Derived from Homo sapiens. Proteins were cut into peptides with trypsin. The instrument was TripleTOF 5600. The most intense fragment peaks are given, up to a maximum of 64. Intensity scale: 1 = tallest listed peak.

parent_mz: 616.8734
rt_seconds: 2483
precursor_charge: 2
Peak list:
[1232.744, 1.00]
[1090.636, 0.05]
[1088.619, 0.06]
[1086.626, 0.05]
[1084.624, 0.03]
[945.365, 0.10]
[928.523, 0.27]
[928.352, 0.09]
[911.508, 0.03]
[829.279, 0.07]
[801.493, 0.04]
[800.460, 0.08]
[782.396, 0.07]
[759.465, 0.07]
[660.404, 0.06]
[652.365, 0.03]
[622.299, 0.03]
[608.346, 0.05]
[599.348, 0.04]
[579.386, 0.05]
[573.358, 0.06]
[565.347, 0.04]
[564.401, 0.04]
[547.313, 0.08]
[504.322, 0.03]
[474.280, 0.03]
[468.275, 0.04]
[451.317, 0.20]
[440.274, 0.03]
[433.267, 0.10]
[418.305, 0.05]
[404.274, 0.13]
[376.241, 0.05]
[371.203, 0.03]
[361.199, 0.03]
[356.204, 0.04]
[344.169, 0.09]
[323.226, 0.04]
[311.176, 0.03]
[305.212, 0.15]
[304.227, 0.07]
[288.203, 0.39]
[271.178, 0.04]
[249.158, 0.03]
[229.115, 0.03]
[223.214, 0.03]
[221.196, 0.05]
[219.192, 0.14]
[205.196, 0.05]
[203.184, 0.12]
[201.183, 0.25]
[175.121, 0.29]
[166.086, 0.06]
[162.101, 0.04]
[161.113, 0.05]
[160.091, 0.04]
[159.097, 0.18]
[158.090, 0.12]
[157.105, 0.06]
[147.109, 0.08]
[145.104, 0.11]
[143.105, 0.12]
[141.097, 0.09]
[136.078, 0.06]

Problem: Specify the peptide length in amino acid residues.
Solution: 7 residues in total.

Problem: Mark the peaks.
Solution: 175.12 y1 +R | 361.20 y2 +W | 474.28 y3 +L | 573.36 y4 +V | 433.27 b1 +(+304.21)-Q | 547.31 b2 +N | 660.40 b3 +I | 759.47 b4 +V | 158.09 y1-17 | 344.17 y2-17 | 1232.74 prec | 305.21 cleaved tag

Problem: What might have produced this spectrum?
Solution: (+304.21)-QNIVLWR (0.98)